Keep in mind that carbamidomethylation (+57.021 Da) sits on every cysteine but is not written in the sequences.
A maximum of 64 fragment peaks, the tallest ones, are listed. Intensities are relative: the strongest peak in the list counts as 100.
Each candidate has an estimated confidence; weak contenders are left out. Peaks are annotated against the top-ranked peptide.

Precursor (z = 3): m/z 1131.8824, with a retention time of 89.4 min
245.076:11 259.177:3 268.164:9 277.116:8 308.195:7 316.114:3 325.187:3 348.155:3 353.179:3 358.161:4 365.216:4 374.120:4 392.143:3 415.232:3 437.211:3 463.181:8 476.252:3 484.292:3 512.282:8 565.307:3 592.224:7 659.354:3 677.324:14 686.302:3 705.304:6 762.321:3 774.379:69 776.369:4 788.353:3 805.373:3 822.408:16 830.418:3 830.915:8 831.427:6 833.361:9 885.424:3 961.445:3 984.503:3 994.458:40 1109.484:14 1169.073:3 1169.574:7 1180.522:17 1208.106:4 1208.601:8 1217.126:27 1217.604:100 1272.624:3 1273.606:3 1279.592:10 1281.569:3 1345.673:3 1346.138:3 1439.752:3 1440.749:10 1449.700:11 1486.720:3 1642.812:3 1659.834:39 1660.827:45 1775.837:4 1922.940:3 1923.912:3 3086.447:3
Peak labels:
int(ED)	245.08
int(PLG)	268.16
int(FE)	277.12
int(PPL)	308.20
b3	348.16
int(DEL)	358.16
int(PPLG)	365.22
int(EDE)	374.12
int(FED)	392.14
int(PLGF)	415.23
y3	437.21
b4	463.18
y4	565.31
b5	592.22
int(PPLGFF)	659.35
y5-NH3	677.32
b6	705.30
b7	762.32
y6-NH3	805.37
y6	822.41
y15 2+	830.42
b8	833.36
y8	994.46
y9	1109.48
y10	1180.52
y22-H2O 2+	1208.11
y22-NH3 2+	1208.60
y23-NH3 2+	1272.62
y11	1279.59
y13	1449.70
y15-NH3	1642.81
y15	1659.83
y15 M+1	1660.83
b29-H2O	3086.45
Top hit: AFEDELGAQPPLGFFDPLGLVADGDQEKFDR, probability 99%
PTMs: none | Molecular formula: C154H225N37O50 | Calculated mass: 3392.6201 Da | Error: +1.6 ppm | Share of listed intensity explained: 52% | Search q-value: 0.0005 | Precursor neutral mass: 3392.625 Da | Residues whose order the peaks leave open: A1-E3, Q9-D16, P17-L18, G19-L20, G24-D25, Q26-E27, F29-R31

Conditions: Derived from Phaeodactylum tricornutum. Recorded for this sample: material: cells. Protease for the digest: trypsin. The peptides were measured on Q Exactive Plus.